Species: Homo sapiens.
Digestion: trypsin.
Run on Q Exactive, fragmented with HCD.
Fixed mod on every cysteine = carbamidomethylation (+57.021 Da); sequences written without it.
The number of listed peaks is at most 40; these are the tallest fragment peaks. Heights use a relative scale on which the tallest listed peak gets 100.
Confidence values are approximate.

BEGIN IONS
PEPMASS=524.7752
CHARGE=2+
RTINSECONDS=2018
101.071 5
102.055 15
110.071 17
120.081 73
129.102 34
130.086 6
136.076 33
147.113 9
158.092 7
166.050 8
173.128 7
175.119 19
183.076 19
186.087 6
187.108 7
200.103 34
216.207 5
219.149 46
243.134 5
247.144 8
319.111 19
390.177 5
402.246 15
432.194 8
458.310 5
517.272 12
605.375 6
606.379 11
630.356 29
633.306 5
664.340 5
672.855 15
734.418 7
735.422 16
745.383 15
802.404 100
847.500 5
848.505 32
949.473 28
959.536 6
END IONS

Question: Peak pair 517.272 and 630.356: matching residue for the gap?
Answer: The gap equals 113.084 and corresponds to leucine or isoleucine (L/I), which has a residue mass of 113.084.

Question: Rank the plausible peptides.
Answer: VFGDLDQVR
Chance of being right: 0.99

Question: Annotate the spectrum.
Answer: 101.071 = imm Q; 120.081 = imm F; 158.092 = y1-NH3+; 175.119 = y1+; 219.149 = a2+; 247.144 = b2+; 402.246 = y3+; 517.272 = y4+; 630.356 = y5+; 745.383 = y6+; 802.404 = y7+; 949.473 = y8+